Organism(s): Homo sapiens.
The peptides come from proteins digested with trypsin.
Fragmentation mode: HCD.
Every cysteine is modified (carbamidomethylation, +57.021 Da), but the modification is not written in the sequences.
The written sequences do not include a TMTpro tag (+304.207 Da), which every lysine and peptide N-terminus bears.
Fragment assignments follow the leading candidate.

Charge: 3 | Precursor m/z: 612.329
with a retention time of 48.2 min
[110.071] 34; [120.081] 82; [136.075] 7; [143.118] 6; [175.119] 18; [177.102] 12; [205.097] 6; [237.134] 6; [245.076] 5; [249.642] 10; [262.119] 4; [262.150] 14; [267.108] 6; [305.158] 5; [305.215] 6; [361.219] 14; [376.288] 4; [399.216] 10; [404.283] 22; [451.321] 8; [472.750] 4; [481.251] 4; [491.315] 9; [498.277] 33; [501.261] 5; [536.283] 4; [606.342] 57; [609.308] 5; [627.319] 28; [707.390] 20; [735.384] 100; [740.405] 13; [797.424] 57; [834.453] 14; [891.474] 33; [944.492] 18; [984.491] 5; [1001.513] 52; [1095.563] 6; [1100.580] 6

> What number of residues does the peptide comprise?
The peptide has 14 residues.

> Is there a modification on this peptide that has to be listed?
None.

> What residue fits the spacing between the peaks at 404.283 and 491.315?
Observed difference: 87.032. Matching residue: serine (S). Residue mass: 87.032.

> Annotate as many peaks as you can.
imm H = 110.07, imm F = 120.08, y1 = 175.12, internal GF-28 = 177.10, internal GF = 205.10, internal HV = 237.13, internal DE = 245.08, y4(2+) = 249.64, internal GFG = 262.12, y2 = 262.15, internal EH = 267.11, y5-18(2+) = 305.16, whole tag = 305.22, y3 = 361.22, a1 = 376.29, y7(2+) = 399.22, b1 = 404.28, y8(2+) = 472.75, y4-17 = 481.25, b2 = 491.32, y4 = 498.28, y9(2+) = 501.26, b3 = 606.34, y5-18 = 609.31, y5 = 627.32, a4 = 707.39, b4 = 735.38, y6 = 740.41, y7 = 797.42, b5 = 834.45, b6 = 891.47, y8 = 944.49, y9-17 = 984.49, y9 = 1001.51, b8 = 1095.56, y10 = 1100.58

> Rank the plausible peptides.
VSDEVGFGLEHVSR (good)

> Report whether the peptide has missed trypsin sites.
There are none.